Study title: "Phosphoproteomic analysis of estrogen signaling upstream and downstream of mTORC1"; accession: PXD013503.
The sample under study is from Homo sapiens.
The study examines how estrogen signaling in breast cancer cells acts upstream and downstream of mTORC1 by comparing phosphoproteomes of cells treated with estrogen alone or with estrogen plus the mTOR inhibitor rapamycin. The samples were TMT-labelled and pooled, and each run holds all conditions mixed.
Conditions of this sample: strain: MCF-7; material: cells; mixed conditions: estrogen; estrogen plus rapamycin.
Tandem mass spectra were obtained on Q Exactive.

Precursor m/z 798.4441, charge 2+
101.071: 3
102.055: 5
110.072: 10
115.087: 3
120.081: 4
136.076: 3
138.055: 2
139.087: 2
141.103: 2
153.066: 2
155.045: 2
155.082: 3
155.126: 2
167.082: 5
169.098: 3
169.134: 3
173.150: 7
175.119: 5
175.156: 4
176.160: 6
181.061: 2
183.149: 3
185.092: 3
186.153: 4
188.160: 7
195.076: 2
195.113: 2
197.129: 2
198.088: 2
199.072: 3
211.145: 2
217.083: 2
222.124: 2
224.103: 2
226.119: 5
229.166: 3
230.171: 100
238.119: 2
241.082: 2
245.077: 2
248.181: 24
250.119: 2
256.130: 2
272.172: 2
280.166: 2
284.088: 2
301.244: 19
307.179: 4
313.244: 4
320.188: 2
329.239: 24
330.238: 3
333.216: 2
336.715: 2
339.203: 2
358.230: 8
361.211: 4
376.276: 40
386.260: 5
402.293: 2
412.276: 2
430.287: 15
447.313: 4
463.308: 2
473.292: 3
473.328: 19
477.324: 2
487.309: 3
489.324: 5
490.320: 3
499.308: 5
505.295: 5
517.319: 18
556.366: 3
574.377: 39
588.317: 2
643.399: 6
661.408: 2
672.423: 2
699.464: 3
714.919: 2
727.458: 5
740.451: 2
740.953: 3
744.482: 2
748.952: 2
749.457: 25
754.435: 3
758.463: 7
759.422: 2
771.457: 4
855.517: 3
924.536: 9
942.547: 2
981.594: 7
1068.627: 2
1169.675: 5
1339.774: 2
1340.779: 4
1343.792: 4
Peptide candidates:
* (tmt)-VTSPLQS(ph)PTK(tmt): 99%
Mods: a TMT 6/10/11-plex tag on the N-terminus, phosphorylation on S7 and a TMT 6/10/11-plex tag on K10
Backbone bonds with an ion: 8 of 9
Precursor neutral mass: 1594.874 Da
Annotation:
* 101.071 = imm Q
* 230.171 = intact tag
* 301.244 = a1
* 329.239 = b1
* 330.238 = b1 isotope
* 339.203 = PLQ internal
* 376.276 = y1
* 402.293 = a2
* 412.276 = b2-H2O
* 430.287 = b2
* 477.324 = y2
* 489.324 = a3
* 490.320 = a3 isotope
* 499.308 = b3-H2O
* 517.319 = b3
* 556.366 = y3-H2O
* 574.377 = y3
* 643.399 = y4-H3PO4
* 699.464 = a5
* 727.458 = b5
* 749.457 = p-H3PO4^2+
* 771.457 = y5-H3PO4
* 855.517 = b6
* 924.536 = b7-H3PO4
* 981.594 = y7-H3PO4
* 1068.627 = y8-H3PO4
* 1169.675 = y9-H3PO4